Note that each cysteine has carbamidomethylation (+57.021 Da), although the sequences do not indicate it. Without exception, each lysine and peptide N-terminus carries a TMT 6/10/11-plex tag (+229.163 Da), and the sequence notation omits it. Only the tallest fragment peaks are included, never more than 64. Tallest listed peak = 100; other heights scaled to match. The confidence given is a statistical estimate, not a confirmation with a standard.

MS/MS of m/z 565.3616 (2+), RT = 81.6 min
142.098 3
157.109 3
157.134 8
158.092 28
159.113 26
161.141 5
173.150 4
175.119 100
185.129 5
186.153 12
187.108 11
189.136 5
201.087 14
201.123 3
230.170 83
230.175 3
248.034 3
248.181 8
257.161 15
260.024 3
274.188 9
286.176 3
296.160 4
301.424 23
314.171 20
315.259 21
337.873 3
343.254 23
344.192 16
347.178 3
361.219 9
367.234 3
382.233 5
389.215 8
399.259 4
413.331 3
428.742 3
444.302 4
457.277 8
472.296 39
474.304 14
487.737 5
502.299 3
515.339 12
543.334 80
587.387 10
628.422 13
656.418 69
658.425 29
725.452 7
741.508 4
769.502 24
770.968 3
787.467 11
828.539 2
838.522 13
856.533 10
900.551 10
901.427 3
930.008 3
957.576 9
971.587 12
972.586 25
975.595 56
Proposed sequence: LEALLSVR 0.99
Molecular formula: C48[13C]4H93N12[15N]O14; Theoretical neutral mass: 1128.7069 Da; Explained intensity: 76%; Bond coverage: 7 of 7; Protein: Nesprin-1 (Syne1, Q6ZWR6); Residues: 3321-3328; Protein's organism: Mus musculus; Measured neutral mass: 1128.709 Da; Stretches of unproven order: none
Matched peaks:
ion	m/z
y1-H2O	157.109
int AL-CO	157.134
y1-NH3	158.092
int SV-CO	159.113
y1	175.119
int AL	185.129
int SV	187.108
int EA	201.087
int LS	201.123
intact tag	230.170
y2-NH3	257.161
y2	274.188
int EAL-H2O	296.160
int EAL	314.171
a1	315.259
b1	343.254
y3-NH3	344.192
y3	361.219
a2	444.302
y4-NH3	457.277
b2	472.296
y4	474.304
a3	515.339
b3	543.334
y5	587.387
a4	628.422
b4	656.418
y6	658.425
a5	741.508
b5	769.502
y7	787.467
a6	828.539
b6-H2O	838.522
b6	856.533

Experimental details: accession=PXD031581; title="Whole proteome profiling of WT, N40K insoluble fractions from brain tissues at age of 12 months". Species: Mus musculus. Sample conditions: run type: fraction series; material: hippocampus; time: 12 months of age; extract: RIPA-insoluble fraction (8 M urea, 2% SDS); tmt mix: wild type and N40K transgenic; fraction: 32. The enzyme used for digestion was trypsin. Spectra were acquired by HCD fragmentation; the instrument was Q Exactive HF.